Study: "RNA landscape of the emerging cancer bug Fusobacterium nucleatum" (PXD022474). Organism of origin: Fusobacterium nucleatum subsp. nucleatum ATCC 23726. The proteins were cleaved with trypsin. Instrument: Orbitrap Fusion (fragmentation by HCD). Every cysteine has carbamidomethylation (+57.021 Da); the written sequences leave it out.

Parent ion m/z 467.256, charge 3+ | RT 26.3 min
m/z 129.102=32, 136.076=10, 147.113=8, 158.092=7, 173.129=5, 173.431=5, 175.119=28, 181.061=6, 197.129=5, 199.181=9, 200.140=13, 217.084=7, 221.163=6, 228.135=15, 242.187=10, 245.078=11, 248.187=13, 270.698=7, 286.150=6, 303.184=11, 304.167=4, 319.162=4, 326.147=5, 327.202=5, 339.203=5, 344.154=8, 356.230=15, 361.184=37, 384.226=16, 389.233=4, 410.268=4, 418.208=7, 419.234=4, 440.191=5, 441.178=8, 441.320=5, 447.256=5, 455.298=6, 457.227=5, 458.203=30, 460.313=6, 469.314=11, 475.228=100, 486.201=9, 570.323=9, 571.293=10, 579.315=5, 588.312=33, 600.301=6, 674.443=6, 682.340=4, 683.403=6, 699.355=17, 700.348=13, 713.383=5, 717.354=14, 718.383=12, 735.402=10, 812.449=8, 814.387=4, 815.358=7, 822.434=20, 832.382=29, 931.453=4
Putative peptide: IKNIVDELNGER
Reliability: 98%
Chemical formula: C59H102N18O21
Calculated mass: 1398.7467 Da
Intensity explained: 56%
Species: Fusobacterium nucleatum
Measured neutral mass: 1398.746 Da
Order taken from the database: I1-K2, G10-E11
Peak annotations:
| m/z | ion |
|---|---|
| 475.23 | y4 |
| 361.18 | y3 |
| 588.31 | y5 |
| 458.20 | y4-NH3 |
| 832.38 | y7 |
| 175.12 | y1 |
| 228.14 | int. NI |
| 356.23 | b3 |
| 717.35 | y6 |
| 200.14 | int. NI-CO |
| 245.08 | int. DE |
| 469.31 | b4 |
| 242.19 | b2 |
| 344.15 | y3-NH3 |
| 812.45 | b7 |
| 158.09 | y1-NH3 |
| 217.08 | int. DE-CO |
| 815.36 | y7-NH3 |
| 455.30 | int. KNIV |
| 286.15 | y2-H2O |
| 327.20 | int. NIV |
| 441.32 | a4 |
| 339.20 | b3-NH3 |
| 457.23 | y8-H2O 2+ |
| 931.45 | y8 |